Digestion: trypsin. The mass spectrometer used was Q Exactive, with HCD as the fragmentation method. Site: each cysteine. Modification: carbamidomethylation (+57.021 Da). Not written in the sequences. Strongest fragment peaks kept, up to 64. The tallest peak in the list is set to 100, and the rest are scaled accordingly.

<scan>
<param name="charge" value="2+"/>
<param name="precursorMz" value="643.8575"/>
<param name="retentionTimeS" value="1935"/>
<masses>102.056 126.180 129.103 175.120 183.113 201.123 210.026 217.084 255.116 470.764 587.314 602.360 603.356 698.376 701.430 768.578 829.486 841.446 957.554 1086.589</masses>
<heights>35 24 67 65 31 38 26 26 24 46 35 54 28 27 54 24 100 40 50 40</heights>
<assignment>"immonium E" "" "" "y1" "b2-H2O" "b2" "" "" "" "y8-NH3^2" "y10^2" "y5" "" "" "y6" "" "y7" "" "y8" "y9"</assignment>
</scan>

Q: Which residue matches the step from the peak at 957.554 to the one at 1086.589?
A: The spacing of 129.035 matches glutamate (E), whose residue mass is 129.043.

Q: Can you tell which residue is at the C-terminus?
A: Residue: arginine (R).

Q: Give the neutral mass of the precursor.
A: Multiplying (m/z − 1.00728) by 2 gives a neutral mass of 1285.700 Da.

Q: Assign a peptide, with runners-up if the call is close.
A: LSEQQVEGLKR
Posterior probability: 99%

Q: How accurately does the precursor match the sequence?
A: The error is +1.1 ppm, given a calculated m/z of 643.8568.